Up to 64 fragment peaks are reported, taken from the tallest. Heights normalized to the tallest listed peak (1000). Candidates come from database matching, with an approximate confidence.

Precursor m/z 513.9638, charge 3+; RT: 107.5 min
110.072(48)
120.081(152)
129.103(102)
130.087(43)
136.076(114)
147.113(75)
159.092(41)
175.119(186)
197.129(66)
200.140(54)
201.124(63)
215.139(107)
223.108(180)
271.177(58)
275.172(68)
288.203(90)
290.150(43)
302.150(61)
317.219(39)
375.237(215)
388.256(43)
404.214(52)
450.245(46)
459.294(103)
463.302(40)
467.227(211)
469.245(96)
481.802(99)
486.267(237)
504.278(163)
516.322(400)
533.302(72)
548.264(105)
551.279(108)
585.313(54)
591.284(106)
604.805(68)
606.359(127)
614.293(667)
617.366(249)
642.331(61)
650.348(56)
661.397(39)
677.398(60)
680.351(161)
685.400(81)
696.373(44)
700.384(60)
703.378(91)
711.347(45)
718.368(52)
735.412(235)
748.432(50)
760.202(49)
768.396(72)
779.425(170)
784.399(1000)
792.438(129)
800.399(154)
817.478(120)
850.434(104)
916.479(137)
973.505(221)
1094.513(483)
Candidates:
1) ILHANATAAAFALAGK: good, 90%
PTMs: none
Calculated monoisotopic mass: 1538.8569 Da
Share of listed intensity explained: 12%
Bonds covered: 7 of 15
Order taken from the database: I1-A8, A14-G15
What each peak is: 147.113 [y1] | 275.172 [y3] | 388.256 [y4] | 459.294 [y5] | 606.359 [y6] | 677.398 [y7] | 748.432 [y8] | 792.438 [b8] | 129.103 [y1-H2O] | 130.087 [y1-NH3] | 110.072 [H immonium] | 120.081 [F immonium]
Likely co-fragmented peptide: KAGTQIENIDEDFRDGLK, 4+, precursor 513.01. Ions: 200.140 [b2] | 317.219 [y3] | 486.267 [b5] | 735.412 [y6] | 1094.513 [y9]

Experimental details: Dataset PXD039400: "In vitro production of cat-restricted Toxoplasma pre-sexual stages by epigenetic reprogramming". Species in the dataset: Homo sapiens and Toxoplasma gondii RH. Sample details: strain: RH AP2XII-1 mAID / AP2XI-2 mAID; material: infected human foreskin fibroblast cells; genotype: AP2XII-1 and AP2XI-2 conditional double knockdown (auxin-inducible degron); treatment: indole-3-acetic acid (AP2 depletion); time: 48 h; medium: DMEM with 10% fetal bovine serum. Proteins were digested with trypsin. The peptides were measured on Q Exactive HF.